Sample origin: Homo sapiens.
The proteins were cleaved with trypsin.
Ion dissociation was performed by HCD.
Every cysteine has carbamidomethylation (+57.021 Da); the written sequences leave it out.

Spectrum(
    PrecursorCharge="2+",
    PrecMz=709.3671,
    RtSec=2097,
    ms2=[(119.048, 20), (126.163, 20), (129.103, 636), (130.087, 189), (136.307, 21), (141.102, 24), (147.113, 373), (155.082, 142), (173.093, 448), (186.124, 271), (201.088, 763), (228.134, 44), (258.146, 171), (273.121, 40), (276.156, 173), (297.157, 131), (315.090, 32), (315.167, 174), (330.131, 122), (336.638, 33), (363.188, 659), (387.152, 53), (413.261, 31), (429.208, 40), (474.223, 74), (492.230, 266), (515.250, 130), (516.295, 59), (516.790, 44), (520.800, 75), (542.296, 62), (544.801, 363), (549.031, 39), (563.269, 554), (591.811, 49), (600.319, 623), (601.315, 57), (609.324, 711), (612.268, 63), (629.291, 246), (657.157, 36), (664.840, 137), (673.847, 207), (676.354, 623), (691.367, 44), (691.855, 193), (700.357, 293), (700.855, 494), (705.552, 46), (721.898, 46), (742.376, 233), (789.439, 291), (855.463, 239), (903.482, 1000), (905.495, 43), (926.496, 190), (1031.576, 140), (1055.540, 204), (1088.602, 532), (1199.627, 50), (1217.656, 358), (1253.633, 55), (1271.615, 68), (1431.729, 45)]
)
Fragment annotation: 147.113 is y1; 276.156 is y2; 363.188 is y3; 492.230 is y4; 563.269 is y5; 676.354 is y6; 789.439 is y7; 903.482 is y8; 1031.576 is y9; 516.295 is y9(2+); 1088.602 is y10; 544.801 is y10(2+); 609.324 is y11(2+); 673.847 is y12(2+); 201.088 is b2; 330.131 is b3; 387.152 is b4; 515.250 is b5; 629.291 is b6; 742.376 is b7; 855.463 is b8; 926.496 is b9; 1055.540 is b10; 1271.615 is b12; 129.103 is y1-H2O; 130.087 is y1-NH3; 258.146 is y2-H2O; 474.223 is y4-H2O; 1199.627 is y11-H2O; 600.319 is y11-H2O(2+); 664.840 is y12-H2O(2+); 612.268 is b6-NH3; 173.093 is a2; 700.357 is precursor-H2O(2+); 700.855 is precursor-NH3(2+); 186.124 is int(GK); 228.134 is int(NI); 297.157 is int(EGK-H2O); 315.167 is int(EGK); 429.208 is int(EGKN)
Likeliest peptide: AEEGKNILAESQ(deam)K - 0.99
PTMs: deamidation on Q12; Chemical formula: C59H100N16O24; Calculated mass: 1416.7096 Da; Precursor mass error: +7.1 ppm; Share of listed intensity explained: 89%; Taxon: Homo sapiens; Residues whose order the peaks leave open: none